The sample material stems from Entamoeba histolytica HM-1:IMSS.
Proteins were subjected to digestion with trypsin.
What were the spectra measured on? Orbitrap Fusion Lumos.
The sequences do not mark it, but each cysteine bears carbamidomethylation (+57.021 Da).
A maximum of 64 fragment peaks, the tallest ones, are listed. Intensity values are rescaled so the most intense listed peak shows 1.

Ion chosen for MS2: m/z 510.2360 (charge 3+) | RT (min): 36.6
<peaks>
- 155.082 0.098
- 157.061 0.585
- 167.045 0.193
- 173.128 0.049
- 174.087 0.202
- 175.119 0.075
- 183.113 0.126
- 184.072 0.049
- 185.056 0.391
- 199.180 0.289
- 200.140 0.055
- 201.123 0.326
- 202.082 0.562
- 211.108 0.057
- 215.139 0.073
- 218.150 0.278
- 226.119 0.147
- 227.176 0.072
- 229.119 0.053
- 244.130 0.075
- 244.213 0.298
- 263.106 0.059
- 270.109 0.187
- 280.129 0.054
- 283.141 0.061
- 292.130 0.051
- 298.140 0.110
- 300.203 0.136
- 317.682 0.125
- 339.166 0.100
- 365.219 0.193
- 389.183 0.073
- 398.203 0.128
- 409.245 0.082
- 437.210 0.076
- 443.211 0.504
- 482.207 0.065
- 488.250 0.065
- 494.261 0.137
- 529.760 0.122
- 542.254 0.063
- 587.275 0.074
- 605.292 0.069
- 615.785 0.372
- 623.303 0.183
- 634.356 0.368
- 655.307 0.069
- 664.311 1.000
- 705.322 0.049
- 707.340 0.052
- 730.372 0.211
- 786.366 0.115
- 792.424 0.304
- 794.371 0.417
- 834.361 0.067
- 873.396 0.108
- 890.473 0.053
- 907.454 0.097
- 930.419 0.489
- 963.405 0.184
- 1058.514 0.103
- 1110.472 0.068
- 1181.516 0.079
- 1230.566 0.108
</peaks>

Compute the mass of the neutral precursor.
1527.686 Da. Working: subtract the proton mass 1.00728 from the m/z, then multiply by 3.

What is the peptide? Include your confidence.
{"SNPGDKGSYEEFAK": "99%"}

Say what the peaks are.
218.150 = y2, 365.219 = y3, 183.113 = y3 2+, 494.261 = y4, 623.303 = y5, 786.366 = y6, 873.396 = y7, 930.419 = y8, 1058.514 = y9, 529.760 = y9 2+, 587.275 = y10 2+, 1230.566 = y11, 615.785 = y11 2+, 664.311 = y12 2+, 443.211 = y12 3+, 202.082 = b2, 200.140 = y2-H2O, 201.123 = y2-NH3, 605.292 = y5-H2O, 655.307 = y12-H2O 2+, 184.072 = b2-H2O, 185.056 = b2-NH3, 174.087 = a2, 155.082 = int PG, 244.130 = int DK, 270.109 = int PGD, 398.203 = int PGDK, 542.254 = int PGDKGS